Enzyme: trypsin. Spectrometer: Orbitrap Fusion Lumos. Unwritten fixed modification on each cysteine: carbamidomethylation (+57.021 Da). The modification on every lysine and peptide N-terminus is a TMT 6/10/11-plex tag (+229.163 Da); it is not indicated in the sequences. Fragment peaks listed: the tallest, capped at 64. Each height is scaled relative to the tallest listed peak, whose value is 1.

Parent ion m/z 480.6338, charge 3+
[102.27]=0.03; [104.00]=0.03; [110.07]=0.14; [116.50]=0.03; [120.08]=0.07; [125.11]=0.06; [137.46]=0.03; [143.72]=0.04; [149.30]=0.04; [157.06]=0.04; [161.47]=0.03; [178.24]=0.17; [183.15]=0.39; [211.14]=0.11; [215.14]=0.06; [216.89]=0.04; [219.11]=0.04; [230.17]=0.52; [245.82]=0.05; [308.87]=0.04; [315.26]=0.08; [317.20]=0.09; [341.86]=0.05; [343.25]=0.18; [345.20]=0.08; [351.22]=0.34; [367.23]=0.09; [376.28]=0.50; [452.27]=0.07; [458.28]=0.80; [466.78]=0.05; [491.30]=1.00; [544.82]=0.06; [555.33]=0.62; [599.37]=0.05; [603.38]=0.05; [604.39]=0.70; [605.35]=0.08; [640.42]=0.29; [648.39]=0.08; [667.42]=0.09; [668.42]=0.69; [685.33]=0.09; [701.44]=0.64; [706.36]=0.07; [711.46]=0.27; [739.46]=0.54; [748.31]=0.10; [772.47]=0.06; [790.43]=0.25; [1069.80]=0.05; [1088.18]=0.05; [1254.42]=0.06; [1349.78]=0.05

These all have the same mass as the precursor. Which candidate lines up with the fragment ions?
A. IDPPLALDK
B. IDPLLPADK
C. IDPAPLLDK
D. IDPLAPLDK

Pick D, IDPLAPLDK.

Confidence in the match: secure
Annotation: 376.28 = y1, 491.30 = y2, 604.39 = y3, 701.44 = y4, 351.22 = y4++, 772.47 = y5, 343.25 = b1, 458.28 = b2, 555.33 = b3, 668.42 = b4, 739.46 = b5, 315.26 = a1, 640.42 = a4, 711.46 = a5, 183.15 = int PL-CO, 211.14 = int PL, 230.17 = tag ion